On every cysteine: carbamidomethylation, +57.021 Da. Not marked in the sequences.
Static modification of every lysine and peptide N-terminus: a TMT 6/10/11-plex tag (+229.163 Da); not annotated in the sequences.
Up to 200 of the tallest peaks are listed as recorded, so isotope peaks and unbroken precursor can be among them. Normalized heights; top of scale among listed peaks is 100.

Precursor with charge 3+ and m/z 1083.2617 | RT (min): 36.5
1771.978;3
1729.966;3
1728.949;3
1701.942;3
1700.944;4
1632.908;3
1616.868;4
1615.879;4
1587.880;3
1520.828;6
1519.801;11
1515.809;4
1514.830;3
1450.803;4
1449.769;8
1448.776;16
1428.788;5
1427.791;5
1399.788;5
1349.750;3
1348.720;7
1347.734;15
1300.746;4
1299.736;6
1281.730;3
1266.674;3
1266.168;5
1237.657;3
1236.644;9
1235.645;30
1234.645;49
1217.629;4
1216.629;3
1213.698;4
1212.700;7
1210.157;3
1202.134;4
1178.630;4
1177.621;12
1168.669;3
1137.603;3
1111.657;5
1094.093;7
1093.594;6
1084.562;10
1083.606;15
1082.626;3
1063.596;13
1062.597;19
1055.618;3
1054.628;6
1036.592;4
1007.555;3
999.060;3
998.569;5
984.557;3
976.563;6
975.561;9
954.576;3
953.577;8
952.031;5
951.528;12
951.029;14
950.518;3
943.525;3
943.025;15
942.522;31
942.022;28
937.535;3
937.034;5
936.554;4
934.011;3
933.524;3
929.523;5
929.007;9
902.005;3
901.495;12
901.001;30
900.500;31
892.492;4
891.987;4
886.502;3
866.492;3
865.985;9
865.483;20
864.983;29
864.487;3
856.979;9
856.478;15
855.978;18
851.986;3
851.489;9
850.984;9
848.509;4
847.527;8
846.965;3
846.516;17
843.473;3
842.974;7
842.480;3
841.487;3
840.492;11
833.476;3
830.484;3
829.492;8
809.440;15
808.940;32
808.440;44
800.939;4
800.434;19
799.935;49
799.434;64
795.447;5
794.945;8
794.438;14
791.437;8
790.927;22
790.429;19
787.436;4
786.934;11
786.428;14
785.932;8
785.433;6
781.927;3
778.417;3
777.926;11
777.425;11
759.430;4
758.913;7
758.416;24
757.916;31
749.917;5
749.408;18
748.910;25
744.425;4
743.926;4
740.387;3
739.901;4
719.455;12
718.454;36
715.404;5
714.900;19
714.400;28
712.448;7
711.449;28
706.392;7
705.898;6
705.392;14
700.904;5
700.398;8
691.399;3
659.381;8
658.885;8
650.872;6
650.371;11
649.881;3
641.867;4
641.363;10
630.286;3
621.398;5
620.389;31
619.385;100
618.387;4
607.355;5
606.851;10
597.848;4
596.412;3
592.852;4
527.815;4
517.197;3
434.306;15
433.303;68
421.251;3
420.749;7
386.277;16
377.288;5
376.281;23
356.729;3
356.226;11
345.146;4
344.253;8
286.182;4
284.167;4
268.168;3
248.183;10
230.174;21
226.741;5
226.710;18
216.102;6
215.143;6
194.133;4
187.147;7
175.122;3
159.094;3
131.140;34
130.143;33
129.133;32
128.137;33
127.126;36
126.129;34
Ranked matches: {"RPIDEITGTSQSTLATIGDSEQVWGK": "firm"}
Chemical formula: C135[13C]8H233N35[15N]2O48
Intensity explained: 81%
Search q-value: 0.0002
Measured neutral mass: 3246.763 Da
Residues the ladder does not order: P2-I3
Explained peaks:
mz,ion
619.385,y3
433.303,y2
799.434,b13-H2O(2+)
1234.645,y9
799.935,b13-H2O(2+) iso1
808.440,b13(2+)
718.454,y4
127.126,tag reporter
126.129,tag reporter
131.140,tag reporter
128.137,tag reporter
130.143,tag reporter
129.133,tag reporter
808.940,b13(2+) iso1
620.389,y3 iso1
942.522,b16-H2O(2+) iso1
900.500,b15(2+)
757.916,b12(2+)
1235.645,y9 iso1
901.001,b15(2+) iso1
864.983,b14(2+)
714.400,b11(2+)
942.022,b16-H2O(2+)
711.449,b4
748.910,b12-H2O(2+)
758.416,b12(2+) iso1
376.281,y1
230.174,intact tag
865.483,b14(2+) iso1
714.900,b11(2+) iso1
1062.597,y7
800.434,b13-H2O(2+) iso2
749.408,b12-H2O(2+) iso1
855.978,b14-H2O(2+)
846.516,y5
386.277,b1
1448.776,y11
856.478,b14-H2O(2+) iso1
809.440,b13(2+) iso2
1347.734,y10
434.306,y2 iso1
943.025,b16-H2O(2+) iso2
705.392,b11-H2O(2+)
951.029,b16(2+)
1063.596,y7 iso1
901.495,b15(2+) iso2
951.528,b16(2+) iso1
1177.621,y8
719.455,y4 iso1
1519.801,y12
356.226,b4(2+)
650.371,b10(2+)
840.492,b5
606.851,b9(2+)
641.363,b10-H2O(2+)
975.561,y6
1236.644,y9 iso2
856.979,b14-H2O(2+) iso2
865.985,b14(2+) iso2
847.527,y5 iso1
1449.769,y11 iso1
953.577,b6
829.492,y5-NH3
758.913,b12(2+) iso2
712.448,b4 iso1
1212.700,b9
706.392,b11-H2O(2+) iso2
1348.720,y10 iso1
420.749,b5(2+)
1094.093,b19(2+) iso1
187.147,int. IT-CO
215.143,int. IT
705.898,b11-H2O(2+) iso1
1093.594,b19(2+)
1299.736,b10
216.102,int. SQ
1520.828,y12 iso1
1054.628,b7
650.872,b10(2+) iso1
976.563,y6 iso1
1111.657,b8
607.355,b9(2+) iso1
1428.788,b11 iso1
621.398,y3 iso2
1427.791,b11
715.404,b11(2+) iso2
749.917,b12-H2O(2+) iso2
998.569,b17-H2O(2+)
952.031,b16(2+) iso2
377.288,y1 iso1
1399.788,a11
1217.629,y9-NH3
1615.879,b13
527.815,b7(2+)
1178.630,y8 iso1
1616.868,b13 iso1
1300.746,b10 iso1
1515.809,b12 iso1
641.867,b10-H2O(2+) iso1
936.554,b6-NH3
1213.698,b9 iso1
286.182,int. TLA
345.146,int. SEQ
891.987,b15-NH3(2+)
1700.944,a14
597.848,b9-H2O(2+)
800.939,b13-H2O(2+) iso3
892.492,b15-NH3(2+) iso1
1055.618,b7 iso1
596.412,b3
1514.830,b12
1216.629,y9-H2O
866.492,b14(2+) iso3
1728.949,b14
999.060,b17-H2O(2+) iso1
421.251,b5(2+) iso1
268.168,int. TLA-H2O
842.480,b5 iso2
841.487,b5 iso1
1701.942,a14 iso1
1281.730,b10-H2O
159.094,immonium W
902.005,b15(2+) iso3
943.525,b16-H2O(2+) iso3
1632.908,y13
954.576,b6 iso1
1237.657,y9 iso3
1729.966,b14 iso1
356.729,b4(2+) iso1
830.484,y5-NH3 iso1
1587.880,a13

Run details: The material is from Arabidopsis thaliana. Conditions of this sample: material: whole seedlings. The peptides come from proteins digested with trypsin. Measured on Q Exactive (HCD).